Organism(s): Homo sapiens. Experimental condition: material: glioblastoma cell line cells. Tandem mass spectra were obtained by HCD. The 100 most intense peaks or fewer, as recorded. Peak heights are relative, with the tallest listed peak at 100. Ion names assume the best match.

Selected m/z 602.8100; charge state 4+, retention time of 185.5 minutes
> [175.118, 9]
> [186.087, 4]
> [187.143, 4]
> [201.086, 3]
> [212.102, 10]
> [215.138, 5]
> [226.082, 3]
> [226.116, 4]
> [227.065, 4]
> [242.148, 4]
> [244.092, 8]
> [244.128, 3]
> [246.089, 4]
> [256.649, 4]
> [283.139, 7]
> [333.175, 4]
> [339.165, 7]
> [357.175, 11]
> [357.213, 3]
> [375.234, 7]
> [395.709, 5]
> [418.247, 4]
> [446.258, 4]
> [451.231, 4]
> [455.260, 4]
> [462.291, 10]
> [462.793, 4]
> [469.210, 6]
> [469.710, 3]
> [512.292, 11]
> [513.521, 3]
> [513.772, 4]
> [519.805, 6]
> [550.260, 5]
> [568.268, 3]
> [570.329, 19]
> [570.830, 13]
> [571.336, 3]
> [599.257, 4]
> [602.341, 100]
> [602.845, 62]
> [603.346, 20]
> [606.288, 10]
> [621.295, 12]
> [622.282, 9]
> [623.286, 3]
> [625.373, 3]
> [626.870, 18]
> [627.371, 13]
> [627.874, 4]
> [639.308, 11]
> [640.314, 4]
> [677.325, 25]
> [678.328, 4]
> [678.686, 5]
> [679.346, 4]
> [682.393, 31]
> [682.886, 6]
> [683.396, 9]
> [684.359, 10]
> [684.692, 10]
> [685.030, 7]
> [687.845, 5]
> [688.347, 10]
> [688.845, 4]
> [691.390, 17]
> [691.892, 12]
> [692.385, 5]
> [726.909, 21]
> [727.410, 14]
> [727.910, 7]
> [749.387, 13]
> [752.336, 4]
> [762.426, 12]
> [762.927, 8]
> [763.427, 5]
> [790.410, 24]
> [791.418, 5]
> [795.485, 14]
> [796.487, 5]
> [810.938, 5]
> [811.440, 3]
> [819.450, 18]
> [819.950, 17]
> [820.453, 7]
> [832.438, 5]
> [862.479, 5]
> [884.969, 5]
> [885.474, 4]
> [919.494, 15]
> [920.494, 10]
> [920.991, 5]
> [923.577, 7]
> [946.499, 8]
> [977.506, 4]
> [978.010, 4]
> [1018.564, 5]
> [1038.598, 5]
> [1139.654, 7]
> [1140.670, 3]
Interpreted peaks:
m/z 175.12: y1 +R
m/z 375.23: y3 +SL
m/z 512.29: y4 +H
m/z 256.65: y4 2+
m/z 625.37: y5 +L
m/z 682.39: y6 +G
m/z 795.49: y7 +L
m/z 923.58: y8 +K
m/z 462.29: y8 2+
m/z 1038.60: y9 +D
m/z 519.81: y9 2+
m/z 1139.65: y10 +T
m/z 570.33: y10 2+
m/z 626.87: y11 2+ +I
m/z 418.25: y11 3+
m/z 691.39: y12 2+ +E
m/z 726.91: y13 2+ +A
m/z 762.43: y14 2+ +A
m/z 819.45: y15 2+ +N
m/z 884.97: y16 2+ +M
m/z 977.51: y18 2+ +NA
m/z 684.36: y19 3+ +P
m/z 513.52: y19 4+
m/z 244.09: b2 +QD
m/z 357.18: b3 +L
m/z 568.27: b5 +PN
m/z 639.31: b6 +A
m/z 810.94: y15-NH3 2+
m/z 226.08: b2-H2O
m/z 227.07: b2-NH3
m/z 339.17: b3-H2O
m/z 550.26: b5-H2O
m/z 621.30: b6-H2O
m/z 622.28: b6-NH3
m/z 752.34: b7-H2O
m/z 186.09: int(NA)
m/z 187.14: int(IT-CO)
m/z 201.09: int(AE)
m/z 212.10: int(PN)
m/z 215.14: int(IT)
m/z 244.13: int(DK)
m/z 246.09: int(MN)
m/z 283.14: int(PNA)
m/z 357.21: int(DKL)
m/z 599.26: int(PNAMNA)
m/z 462.79: y8 2+ 13C
m/z 513.77: y19 4+ 13C
m/z 570.83: y10 2+ 13C
m/z 571.34: y10 2+ 13C2
m/z 623.29: b6-NH3 13C
m/z 627.37: y11 2+ 13C
m/z 627.87: y11 2+ 13C2
m/z 640.31: b6 13C
m/z 683.40: y6 13C
m/z 684.69: y19 3+ 13C
m/z 685.03: y19 3+ 13C2
m/z 691.89: y12 2+ 13C
m/z 727.41: y13 2+ 13C
m/z 727.91: y13 2+ 13C2
m/z 762.93: y14 2+ 13C
m/z 763.43: y14 2+ 13C2
m/z 796.49: y7 13C
m/z 811.44: y15-NH3 2+ 13C
m/z 819.95: y15 2+ 13C
m/z 820.45: y15 2+ 13C2
m/z 885.47: y16 2+ 13C
m/z 978.01: y18 2+ 13C
Likeliest peptide: QDLPNAMNAAEITDKLGLHSLR isolated at M+1 (0.90)
Formula: C102H171N31O34S | Theoretical neutral mass: 2406.2325 Da | Matched intensity: 58% | Bonds covered: 19 of 21 | Neutral mass: 2407.211 Da (M+1 peak)